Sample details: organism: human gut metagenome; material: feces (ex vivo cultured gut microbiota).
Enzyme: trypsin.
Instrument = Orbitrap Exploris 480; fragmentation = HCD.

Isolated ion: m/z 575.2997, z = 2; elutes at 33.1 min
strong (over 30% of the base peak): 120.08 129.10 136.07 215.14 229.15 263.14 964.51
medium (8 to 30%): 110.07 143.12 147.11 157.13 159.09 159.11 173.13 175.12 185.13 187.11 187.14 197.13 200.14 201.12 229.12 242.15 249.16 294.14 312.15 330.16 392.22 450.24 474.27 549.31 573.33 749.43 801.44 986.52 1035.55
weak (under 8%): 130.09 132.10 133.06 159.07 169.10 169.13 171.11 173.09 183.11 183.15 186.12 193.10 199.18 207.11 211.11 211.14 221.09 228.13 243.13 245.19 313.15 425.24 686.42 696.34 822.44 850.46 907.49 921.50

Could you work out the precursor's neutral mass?
The neutral mass is 1148.585 Da, from (m/z − 1.00728) × 2.

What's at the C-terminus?
Arginine, i.e. R.

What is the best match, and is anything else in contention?
YGQDLVDLAR (confidence 99%)

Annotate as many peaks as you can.
136.07 Imm-Y, 175.12 y1, 193.10 a2, 221.09 b2, 392.22 y7-H2O^2, 474.27 y4, 573.33 y5, 686.42 y6, 801.44 y7, 986.52 y9